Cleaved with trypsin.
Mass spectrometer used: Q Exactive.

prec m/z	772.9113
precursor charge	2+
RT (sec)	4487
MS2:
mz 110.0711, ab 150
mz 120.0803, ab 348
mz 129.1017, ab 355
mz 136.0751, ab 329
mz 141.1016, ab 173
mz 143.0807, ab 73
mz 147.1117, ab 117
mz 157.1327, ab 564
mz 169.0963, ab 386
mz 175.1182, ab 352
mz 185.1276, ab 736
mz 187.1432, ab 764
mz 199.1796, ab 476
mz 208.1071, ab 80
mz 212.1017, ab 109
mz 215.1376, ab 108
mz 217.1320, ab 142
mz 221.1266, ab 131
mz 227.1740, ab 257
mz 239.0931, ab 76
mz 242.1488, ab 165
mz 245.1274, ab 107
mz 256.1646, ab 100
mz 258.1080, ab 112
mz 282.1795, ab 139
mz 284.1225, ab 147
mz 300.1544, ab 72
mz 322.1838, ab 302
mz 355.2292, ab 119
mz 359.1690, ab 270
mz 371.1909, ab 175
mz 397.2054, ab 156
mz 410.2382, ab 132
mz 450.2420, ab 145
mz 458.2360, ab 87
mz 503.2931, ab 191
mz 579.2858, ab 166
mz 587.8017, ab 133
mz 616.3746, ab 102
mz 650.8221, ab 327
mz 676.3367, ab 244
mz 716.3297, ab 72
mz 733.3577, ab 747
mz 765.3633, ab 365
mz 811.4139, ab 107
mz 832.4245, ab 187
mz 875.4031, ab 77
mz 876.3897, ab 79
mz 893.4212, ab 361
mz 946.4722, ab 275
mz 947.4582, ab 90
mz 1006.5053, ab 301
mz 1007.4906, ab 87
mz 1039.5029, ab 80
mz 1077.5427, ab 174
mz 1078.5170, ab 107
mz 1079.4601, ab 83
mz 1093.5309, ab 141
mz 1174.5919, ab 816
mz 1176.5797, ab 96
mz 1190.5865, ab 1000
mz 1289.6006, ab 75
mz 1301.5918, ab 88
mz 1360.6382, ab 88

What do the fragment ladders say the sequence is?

Neutral precursor mass: 1543.808 Da, from m/z 772.9113 at charge 2+.

Here is the y series, read from the C-terminus and starting from water plus a proton (19.018):
y1 175.1182: +156.1004 = R
y2 322.1838: +147.0656 = F
y? 579.2858: +257.1020 = maybe A + W, or C(+57.02) + P, or E + Q; order not shown
y? 676.3367: +97.0509 = P
y? 733.3577: +57.0210 = G
y? 832.4245: +99.0668 = V
y? 946.4722: +114.0477 = N
y? 1093.5309: +147.0587 = F
y? 1190.5865: +97.0556 = P
Mass difference, last y ion to MH+: 354.23 = residues left unassigned

Here is the b series, read from the N-terminus and starting from a proton (1.007):
b2 227.1740: +226.1667 = possibly L/I + L/I
b3 355.2292: +128.0552 = Q

Sequence with mass gaps: [226.1667]QPFNVGP[257.1020]FR.

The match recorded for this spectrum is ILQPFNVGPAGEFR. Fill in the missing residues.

IL accounts for the 226.1667 gap (calc. 226.168).
AGE accounts for the 257.1020 gap (calc. 257.101).
Total: 1543.815 Da calculated, 1543.808 Da from the precursor.

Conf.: confident
Peak annotations: y1 175.1182, y2 322.1838, y5 579.2858, y6 676.3367, y7 733.3577, y8 832.4245, y9 946.4722, y10 1093.5309, y11 1190.5865, b2 227.1740, b3 355.2292, y7-NH3 716.3297, y12-H2O++ 650.8221, a2 199.1796, internal-AGE 258.1080, internal-PFN 359.1690, internal-PFNV 458.2360, immonium F 120.0803